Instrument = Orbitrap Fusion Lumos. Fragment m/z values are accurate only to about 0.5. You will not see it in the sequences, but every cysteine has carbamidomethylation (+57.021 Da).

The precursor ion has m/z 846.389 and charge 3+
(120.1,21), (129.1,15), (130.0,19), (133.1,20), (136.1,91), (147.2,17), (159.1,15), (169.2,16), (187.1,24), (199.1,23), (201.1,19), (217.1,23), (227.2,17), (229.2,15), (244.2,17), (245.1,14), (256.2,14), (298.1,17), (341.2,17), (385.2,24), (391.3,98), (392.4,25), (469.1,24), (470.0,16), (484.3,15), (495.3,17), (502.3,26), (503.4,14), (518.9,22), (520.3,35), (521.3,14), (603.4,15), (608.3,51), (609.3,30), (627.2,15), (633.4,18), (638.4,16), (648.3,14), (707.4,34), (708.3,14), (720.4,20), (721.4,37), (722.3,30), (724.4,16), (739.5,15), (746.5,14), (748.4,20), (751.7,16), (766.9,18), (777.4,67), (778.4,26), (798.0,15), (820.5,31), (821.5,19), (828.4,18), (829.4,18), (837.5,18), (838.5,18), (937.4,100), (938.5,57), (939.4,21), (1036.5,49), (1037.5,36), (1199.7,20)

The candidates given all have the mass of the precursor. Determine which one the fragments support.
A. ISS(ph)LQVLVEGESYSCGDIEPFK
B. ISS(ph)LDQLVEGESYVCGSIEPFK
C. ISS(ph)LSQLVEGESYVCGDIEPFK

ISS(ph)LDQLVEGESYVCGSIEPFK, labeled B. Matches among the b and y ions: 10 for A, 15 for B and 8 for C.

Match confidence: 0.85
Runners-up: IS(ph)SLDQLVEGESYVCGSIEPFK, 0.10
Peaks accounted for (first sequence): 120.1: imm. F, 129.1: y1-H2O, 136.1: imm. Y, 147.2: y1, 201.1: b2, 391.3: y3, 392.4: y3 13C, 502.3: y4-H2O, 518.9: y9^2, 520.3: y4, 521.3: y4 13C, 633.4: y5, 720.4: y6, 724.4: b6, 739.5: b7-H3PO4, 777.4: y7, 778.4: y7 13C, 837.5: b7, 838.5: b8-H3PO4, 937.4: y8, 938.5: y8 13C, 1036.5: y9, 1037.5: y9 13C, 1199.7: y10